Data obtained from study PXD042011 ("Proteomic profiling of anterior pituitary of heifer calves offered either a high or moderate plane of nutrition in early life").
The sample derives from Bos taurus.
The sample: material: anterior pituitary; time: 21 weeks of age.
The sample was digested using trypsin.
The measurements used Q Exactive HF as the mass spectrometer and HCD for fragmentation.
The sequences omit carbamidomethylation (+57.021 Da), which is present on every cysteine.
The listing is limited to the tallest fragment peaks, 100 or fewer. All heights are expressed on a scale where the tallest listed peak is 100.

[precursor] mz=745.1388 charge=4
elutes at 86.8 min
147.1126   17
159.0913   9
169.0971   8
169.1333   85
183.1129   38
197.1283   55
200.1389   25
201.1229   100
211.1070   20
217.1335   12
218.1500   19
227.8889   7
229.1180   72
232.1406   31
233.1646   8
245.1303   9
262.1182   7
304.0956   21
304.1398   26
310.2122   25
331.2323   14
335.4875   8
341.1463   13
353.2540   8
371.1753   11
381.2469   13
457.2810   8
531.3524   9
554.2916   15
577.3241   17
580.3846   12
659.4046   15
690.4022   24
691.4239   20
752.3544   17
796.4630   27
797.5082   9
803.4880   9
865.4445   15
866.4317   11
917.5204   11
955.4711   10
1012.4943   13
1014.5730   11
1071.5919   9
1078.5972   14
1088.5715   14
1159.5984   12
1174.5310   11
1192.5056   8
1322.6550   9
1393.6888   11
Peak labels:
147.1126	y1
218.1500	y2
331.2323	y3
531.3524	y5
659.4046	y6
796.4630	y7
1088.5715	y9
1159.5984	y10
1322.6550	y11
1393.6888	y12
229.1180	b2
200.1389	y2-H2O
211.1070	b2-H2O
554.2916	b5-H2O
201.1229	a2
310.2122	PVL internal
371.1753	PCI internal
381.2469	PVLA internal
457.2810	FPVL internal
Assignment: EVFPVLAAKPCIMQAYAEYHQSILAK (prob. 90%)
Matched intensity: 43%; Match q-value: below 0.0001; Source protein: Programmed cell death 6-interacting protein (PDCD6IP, E1BKM4)